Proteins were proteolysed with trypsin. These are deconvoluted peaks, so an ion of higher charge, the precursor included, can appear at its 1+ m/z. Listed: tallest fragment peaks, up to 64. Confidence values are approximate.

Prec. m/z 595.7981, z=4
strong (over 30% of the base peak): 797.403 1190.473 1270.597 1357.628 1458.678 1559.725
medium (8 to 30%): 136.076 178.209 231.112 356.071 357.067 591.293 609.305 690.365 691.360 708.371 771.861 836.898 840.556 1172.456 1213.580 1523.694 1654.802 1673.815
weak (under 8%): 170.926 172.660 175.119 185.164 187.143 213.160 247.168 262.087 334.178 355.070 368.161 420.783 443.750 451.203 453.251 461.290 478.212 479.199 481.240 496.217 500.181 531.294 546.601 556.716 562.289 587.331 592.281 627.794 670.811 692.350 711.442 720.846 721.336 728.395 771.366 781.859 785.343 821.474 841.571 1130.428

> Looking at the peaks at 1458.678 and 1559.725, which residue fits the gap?
Subtraction gives 101.047, which matches the residue mass of threonine (T) (101.048).

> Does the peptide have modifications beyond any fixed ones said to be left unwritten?
No modification to report.

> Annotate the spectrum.
136.076: Y immonium
175.119: y1
185.164: int LV-CO
213.160: int LV
334.178: int GYL
368.161: int FGY
478.212: b4-H2O
496.217: b4
591.293: y16^3
592.281: b5-NH3
609.305: b5
670.811: y12-NH3^2
690.365: b6-H2O
708.371: b6
721.336: y13-NH3^2
771.366: y14-H2O^2
771.861: y14-NH3^2
797.403: y6
1213.580: y10
1270.597: y11
1357.628: y12
1458.678: y13
1559.725: y14
1654.802: y15-H2O

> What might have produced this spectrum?
QFGYLVLTTSGGIMDHEEARR
Reliability: 99%

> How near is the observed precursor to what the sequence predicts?
Theory gives m/z 595.7983; the error is then -0.4 ppm.

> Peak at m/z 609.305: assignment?
Ion b5 is the peak at m/z 609.305: the first 5 residues (QFGYL), charge 1+.